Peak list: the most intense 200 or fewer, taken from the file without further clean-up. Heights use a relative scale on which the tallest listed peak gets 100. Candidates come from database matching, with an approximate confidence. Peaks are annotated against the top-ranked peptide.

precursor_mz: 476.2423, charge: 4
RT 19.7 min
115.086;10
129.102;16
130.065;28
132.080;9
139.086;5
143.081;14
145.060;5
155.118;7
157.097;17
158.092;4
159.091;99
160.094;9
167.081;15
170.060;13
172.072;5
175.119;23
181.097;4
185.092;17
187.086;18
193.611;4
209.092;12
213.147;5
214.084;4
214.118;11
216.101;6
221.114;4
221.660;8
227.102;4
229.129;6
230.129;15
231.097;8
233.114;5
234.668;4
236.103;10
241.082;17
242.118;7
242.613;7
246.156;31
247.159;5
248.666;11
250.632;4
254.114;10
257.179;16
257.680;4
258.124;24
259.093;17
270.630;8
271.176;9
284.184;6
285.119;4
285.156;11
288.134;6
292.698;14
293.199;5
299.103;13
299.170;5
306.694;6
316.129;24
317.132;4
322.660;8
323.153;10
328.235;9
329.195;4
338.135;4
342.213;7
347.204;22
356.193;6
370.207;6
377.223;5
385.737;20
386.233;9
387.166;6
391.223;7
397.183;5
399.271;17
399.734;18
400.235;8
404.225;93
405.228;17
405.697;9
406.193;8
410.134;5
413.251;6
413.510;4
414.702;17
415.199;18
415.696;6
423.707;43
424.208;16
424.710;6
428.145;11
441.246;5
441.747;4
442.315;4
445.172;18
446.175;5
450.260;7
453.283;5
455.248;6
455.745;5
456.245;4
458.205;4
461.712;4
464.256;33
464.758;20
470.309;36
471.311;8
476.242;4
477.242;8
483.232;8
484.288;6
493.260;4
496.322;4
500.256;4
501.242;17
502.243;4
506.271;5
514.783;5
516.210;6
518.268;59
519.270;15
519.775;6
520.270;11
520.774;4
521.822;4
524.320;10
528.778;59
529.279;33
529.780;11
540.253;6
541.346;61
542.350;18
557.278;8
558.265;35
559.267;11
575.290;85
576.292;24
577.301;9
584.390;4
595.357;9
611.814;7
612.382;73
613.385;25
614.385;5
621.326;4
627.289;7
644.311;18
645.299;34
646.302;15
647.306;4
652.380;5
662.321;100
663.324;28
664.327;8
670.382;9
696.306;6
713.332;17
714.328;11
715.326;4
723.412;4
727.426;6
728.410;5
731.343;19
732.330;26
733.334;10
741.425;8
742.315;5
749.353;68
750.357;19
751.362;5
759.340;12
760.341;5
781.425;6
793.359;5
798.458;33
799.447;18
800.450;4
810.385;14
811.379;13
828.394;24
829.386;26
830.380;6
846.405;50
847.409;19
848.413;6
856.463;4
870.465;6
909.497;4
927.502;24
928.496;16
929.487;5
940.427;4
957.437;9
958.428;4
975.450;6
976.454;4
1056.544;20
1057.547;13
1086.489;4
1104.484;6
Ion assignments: 175.119 -> y1 +R; 246.156 -> y2 +A; 347.204 -> y3 +T; 404.225 -> y4 +G; 518.268 -> y5 +N; 575.290 -> y6 +G; 662.321 -> y7 +S; 749.353 -> y8 +S; 846.405 -> y9 +P; 423.707 -> y9++; 975.450 -> y10 +E; 1104.484 -> y11 +E; 129.102 -> b2++ +KK; 328.235 -> b3 +A; 399.271 -> b4 +A; 470.309 -> b5 +A; 541.346 -> b6 +A; 271.176 -> b6++; 612.382 -> b7 +A; 306.694 -> b7++; 798.458 -> b8 +W; 399.734 -> b8++; 927.502 -> b9 +E; 464.256 -> b9++; 1056.544 -> b10 +E; 528.778 -> b10++; 158.092 -> y1-NH3; 229.129 -> y2-NH3; 329.195 -> y3-H2O; 193.611 -> y4-H2O++; 501.242 -> y5-NH3; 250.632 -> y5-H2O++; 557.278 -> y6-H2O; 558.265 -> y6-NH3; 644.311 -> y7-H2O; 645.299 -> y7-NH3; 322.660 -> y7-H2O++; 323.153 -> y7-NH3++; 731.343 -> y8-H2O; 732.330 -> y8-NH3; 828.394 -> y9-H2O; 829.386 -> y9-NH3; 414.702 -> y9-H2O++; 957.437 -> y10-H2O; 958.428 -> y10-NH3; 1086.489 -> y11-H2O; 453.283 -> b5-NH3; 524.320 -> b6-NH3; 595.357 -> b7-NH3; 391.223 -> b8-NH3++; 909.497 -> b9-H2O; 455.248 -> b9-H2O++; 611.814 -> b12-H2O++; 442.315 -> a5; 584.390 -> a7; 476.242 -> parent++++; 115.086 -> internal AA-CO; 143.081 -> internal AA; 145.060 -> internal SG; 157.097 -> internal PS-CO; 167.081 -> internal PS-H2O; 172.072 -> internal GN; 185.092 -> internal PS; 209.092 -> internal EP-H2O; 214.118 -> internal AAA; 227.102 -> internal EP; 230.129 -> internal AW-CO; 231.097 -> internal EE-CO; 241.082 -> internal EE-H2O; 258.124 -> internal AW; 259.093 -> internal EE; 285.156 -> internal AAAA; 288.134 -> internal WE-CO; 316.129 -> internal WE; 342.213 -> internal KAAA; 387.166 -> internal AWE; 445.172 -> internal WEE; 458.205 -> internal AAWE; 516.210 -> internal AWEE; 159.091 -> immonium W; 160.094 -> immonium W iso1; 247.159 -> y2 iso1; 317.132 -> internal WE iso1; 400.235 -> b8++ iso1; 405.228 -> y4 iso1; 424.208 -> y9++ iso1; 424.710 -> y9++ iso2; 446.175 -> internal WEE iso1; 464.758 -> b9++ iso1; 471.311 -> b5 iso1; 502.243 -> y5-NH3 iso1; 519.270 -> y5 iso1; 520.270 -> y5 iso2; 529.279 -> b10++ iso1; 529.780 -> b10++ iso2; 542.350 -> b6 iso1; 559.267 -> y6-NH3 iso1; 576.292 -> y6 iso1; 613.385 -> b7 iso1; 614.385 -> b7 iso2; 646.302 -> y7-NH3 iso1; 647.306 -> y7-NH3 iso2; 663.324 -> y7 iso1; 664.327 -> y7 iso2; 733.334 -> y8-NH3 iso1; 750.357 -> y8 iso1; 751.362 -> y8 iso2; 847.409 -> y9 iso1; 848.413 -> y9 iso2; 928.496 -> b9 iso1; 976.454 -> y10 iso1; 1057.547 -> b10 iso1
Putative peptide: KKAAAAAWEEPSSGNGTAR (confidence 0.99)
Chemical formula: C80H128N26O28 | Calculated monoisotopic mass: 1900.9391 Da | Mass error: +0.5 ppm | Intensity explained: 76% | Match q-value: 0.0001 | From protein: Protein RCC2 (RCC2, Q9P258) | Location: 4-22

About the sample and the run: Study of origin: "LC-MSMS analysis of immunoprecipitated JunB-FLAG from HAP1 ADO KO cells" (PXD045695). Sample from Homo sapiens. Sample conditions: strain: HAP1; material: cells; genotype: ADO knockout, transfected with JUNB-FLAG plasmid; health: chronic myelogenous leukemia derived cell line; treatment: non-targeting control siRNA; dose: 25 nM siRNA; medium: IMDM; extract: JUNB-FLAG immunoprecipitation (Flag-Trap), Arg-C digest. Spectra were recorded on Orbitrap Eclipse using HCD fragmentation.